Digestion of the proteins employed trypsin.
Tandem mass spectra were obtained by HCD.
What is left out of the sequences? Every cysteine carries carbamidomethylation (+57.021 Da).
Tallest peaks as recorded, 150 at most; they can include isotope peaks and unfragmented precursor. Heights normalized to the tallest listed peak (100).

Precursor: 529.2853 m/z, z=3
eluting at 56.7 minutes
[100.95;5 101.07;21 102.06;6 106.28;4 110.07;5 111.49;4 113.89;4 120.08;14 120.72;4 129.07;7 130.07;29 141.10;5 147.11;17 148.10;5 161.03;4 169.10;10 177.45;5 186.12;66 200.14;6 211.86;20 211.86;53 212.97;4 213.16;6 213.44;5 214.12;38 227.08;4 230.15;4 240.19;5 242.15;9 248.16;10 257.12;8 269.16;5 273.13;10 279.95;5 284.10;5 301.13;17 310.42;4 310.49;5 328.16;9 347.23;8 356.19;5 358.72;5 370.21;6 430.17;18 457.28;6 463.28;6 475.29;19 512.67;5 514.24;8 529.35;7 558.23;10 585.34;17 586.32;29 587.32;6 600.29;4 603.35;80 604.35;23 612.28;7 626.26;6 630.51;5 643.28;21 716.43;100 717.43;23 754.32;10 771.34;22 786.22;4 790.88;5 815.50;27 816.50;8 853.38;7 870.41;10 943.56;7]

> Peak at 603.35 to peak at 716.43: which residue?
The match is leucine or isoleucine (L/I): gap 113.08, residue mass 113.08.

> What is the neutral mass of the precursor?
1584.834 Da = 3 × (m/z − 1.00728).

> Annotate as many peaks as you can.
y1 +K = 147.11, y2 +T = 248.16, y3 +V = 347.23, y4 +Q = 475.29, y5 +Q = 603.35, y6 +I = 716.43, y6^2 = 358.72, y7 +V = 815.50, y8 +Q = 943.56, b2 +NV = 214.12, b3 +N = 328.16, b4 +W = 514.24, b5 +E = 643.28, b6 +Q = 771.34, b7 +V = 870.41, y2-H2O = 230.15, y4-H2O = 457.28, y5-H2O = 585.34, y5-NH3 = 586.32, y8-H2O^2 = 463.28, b5-NH3 = 626.26, b6-NH3 = 754.32, b7-NH3 = 853.38, a2 = 186.12, internal VI = 213.16, internal IQ = 242.15, internal QQ = 257.12, internal NW-CO = 273.13, internal NW = 301.13, internal QQV = 356.19, internal IQQ = 370.21, internal NWE = 430.17, internal NWEQ = 558.23, imm Q = 101.07, imm E = 102.06, y5-NH3 iso1 = 587.32, y5 iso1 = 604.35, y6 iso1 = 717.43, y7 iso1 = 816.50

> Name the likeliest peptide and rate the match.
NVNWEQVIQQVTK
ID confidence: very high

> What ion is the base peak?
That peak, m/z 716.43, is y6: the last 6 residues (IQQVTK), charge 1+.

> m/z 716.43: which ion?
The peak at m/z 716.43 comes from y6, that is, the last 6 residues (IQQVTK), charge 1+.

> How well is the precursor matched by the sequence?
A theoretical m/z of 529.2826 puts the error at +5.1 ppm.

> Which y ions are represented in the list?
y1, y2, y3, y4, y5, y6, y7 and y8.